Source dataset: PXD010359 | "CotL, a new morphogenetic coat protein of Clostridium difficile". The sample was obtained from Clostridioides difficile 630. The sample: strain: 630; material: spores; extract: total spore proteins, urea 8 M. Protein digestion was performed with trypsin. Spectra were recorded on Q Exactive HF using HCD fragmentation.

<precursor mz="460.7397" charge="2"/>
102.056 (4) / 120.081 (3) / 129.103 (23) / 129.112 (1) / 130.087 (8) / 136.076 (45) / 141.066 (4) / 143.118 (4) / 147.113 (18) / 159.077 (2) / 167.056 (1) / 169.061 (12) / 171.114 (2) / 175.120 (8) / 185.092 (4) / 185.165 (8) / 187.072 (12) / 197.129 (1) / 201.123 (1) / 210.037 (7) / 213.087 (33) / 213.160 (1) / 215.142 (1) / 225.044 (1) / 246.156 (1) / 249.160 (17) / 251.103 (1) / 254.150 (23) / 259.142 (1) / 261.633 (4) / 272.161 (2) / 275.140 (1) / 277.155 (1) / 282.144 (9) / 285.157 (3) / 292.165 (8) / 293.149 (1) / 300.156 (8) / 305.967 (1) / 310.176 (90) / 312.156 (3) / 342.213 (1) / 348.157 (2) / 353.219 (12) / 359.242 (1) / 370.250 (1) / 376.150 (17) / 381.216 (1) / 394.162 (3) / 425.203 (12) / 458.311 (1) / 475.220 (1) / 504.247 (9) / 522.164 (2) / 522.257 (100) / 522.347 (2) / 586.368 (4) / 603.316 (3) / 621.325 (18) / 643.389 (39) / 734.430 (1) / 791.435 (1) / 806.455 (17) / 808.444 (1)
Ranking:
  EGIVPDYK, probability 99%
Modifications: none; Theoretical neutral mass: 919.4651 Da; Precursor error: -0.3 ppm; Bond coverage: 7 of 7; Source protein: Anaerobic ribonucleoside triphosphate reductase (nrdD, Q18CJ6); Protein positions: 35-42
Peak labels: y4 at 522.26; y2 at 310.18; Y immonium at 136.08; int(PD) at 213.09; y1-18 at 129.10; y1 at 147.11; y5 at 621.33; int(PDY) at 376.15; b2-18 at 169.06; y3 at 425.20; b2 at 187.07; b3-18 at 282.14; y4-18 at 504.25; b3 at 300.16; int(IV-28) at 185.17; y2-18 at 292.17; y1-17 at 130.09; int(PD-28) at 185.09; int(GI-28) at 143.12; a1 at 102.06; y4^2+ at 261.63; int(VPD) at 312.16; y5-18 at 603.32; a2 at 159.08; int(GI) at 171.11; a3 at 272.16; b4-18 at 381.22; int(VPDY) at 475.22; int(IV) at 213.16; y7 at 791.44; int(VP) at 197.13; y2-17 at 293.15